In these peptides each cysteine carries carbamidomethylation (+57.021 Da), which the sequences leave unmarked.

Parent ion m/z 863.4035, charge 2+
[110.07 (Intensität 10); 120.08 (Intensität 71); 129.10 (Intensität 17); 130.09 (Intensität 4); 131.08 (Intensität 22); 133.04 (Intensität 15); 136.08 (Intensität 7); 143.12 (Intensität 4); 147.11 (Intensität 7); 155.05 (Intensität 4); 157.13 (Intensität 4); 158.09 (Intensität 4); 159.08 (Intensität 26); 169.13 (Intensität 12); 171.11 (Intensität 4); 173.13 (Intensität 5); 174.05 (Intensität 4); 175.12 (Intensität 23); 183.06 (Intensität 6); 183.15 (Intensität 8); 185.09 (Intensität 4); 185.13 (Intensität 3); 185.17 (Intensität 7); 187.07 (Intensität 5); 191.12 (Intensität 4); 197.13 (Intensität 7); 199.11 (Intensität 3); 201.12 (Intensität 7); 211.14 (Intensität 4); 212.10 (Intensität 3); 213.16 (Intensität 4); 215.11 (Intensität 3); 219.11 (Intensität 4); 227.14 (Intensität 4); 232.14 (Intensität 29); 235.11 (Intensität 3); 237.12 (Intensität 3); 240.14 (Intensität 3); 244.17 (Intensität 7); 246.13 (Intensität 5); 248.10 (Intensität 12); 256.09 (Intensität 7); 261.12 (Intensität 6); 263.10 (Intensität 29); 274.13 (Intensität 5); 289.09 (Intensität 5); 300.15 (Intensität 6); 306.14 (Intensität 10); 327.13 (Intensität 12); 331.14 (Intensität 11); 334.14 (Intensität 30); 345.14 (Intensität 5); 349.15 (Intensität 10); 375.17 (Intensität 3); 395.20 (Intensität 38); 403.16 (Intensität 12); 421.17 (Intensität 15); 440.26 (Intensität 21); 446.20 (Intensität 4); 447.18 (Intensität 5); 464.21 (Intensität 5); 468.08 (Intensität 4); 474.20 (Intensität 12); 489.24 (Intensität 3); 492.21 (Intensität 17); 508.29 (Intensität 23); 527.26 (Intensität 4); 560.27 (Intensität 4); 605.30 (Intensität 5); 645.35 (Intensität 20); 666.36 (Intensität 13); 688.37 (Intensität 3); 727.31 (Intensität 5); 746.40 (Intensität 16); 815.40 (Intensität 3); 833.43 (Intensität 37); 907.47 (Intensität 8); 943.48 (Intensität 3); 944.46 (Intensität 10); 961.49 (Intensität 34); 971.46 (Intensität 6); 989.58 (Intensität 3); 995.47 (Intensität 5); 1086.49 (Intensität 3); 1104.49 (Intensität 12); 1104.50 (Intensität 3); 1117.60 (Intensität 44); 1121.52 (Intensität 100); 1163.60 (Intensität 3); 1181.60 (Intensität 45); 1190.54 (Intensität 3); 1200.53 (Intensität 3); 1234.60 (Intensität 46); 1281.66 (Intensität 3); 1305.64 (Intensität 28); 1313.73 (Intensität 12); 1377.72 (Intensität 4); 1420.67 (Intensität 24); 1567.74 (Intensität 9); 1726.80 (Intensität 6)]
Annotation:
110.07: imm. H
120.08: imm. F
131.08: a2
133.04: imm. C(cam)
136.08: imm. Y
157.13: int AL-CO
158.09: y1-NH3
159.08: b2
175.12: y1
185.13: int AL
187.07: int DA
191.12: int AF-CO
215.11: y2-NH3
219.11: int AF
232.14: y2
235.11: int FD-CO
263.10: int FD
300.15: int DAL
306.14: b3
334.14: int AFD
395.20: y3
403.16: b4-H2O
421.17: b4
464.21: a5
474.20: b5-H2O
492.21: b5
508.29: y4
605.30: b6
645.35: y5
746.40: y6
833.43: y7
943.48: y8-H2O
944.46: y8-NH3
961.49: y8
1104.49: y9-NH3
1121.52: y9
1234.60: y10
1305.64: y11
1420.67: y12
1567.74: y13
Sequence: SAFDALCQSTHLYGR, probability 99%
Modified residues: only the fixed ones
Precursor error: -0.9 ppm
Backbone bonds with an ion: 13 of 14
Order not fixed by the main ion series: S1-A2

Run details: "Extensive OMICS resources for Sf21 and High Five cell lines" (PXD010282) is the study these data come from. Species listed for the study: Spodoptera frugiperda and Trichoplusia ni. Sample conditions: strain: Sf21; material: cells; extract: tryptic peptides, high pH reversed-phase prefractionated; method: MaxQuant Andromeda peak list, HCD FTMS. Enzymatic digestion was performed using trypsin. Multiply charged fragments may be listed at their singly charged m/z, since the data were charge-deconvoluted.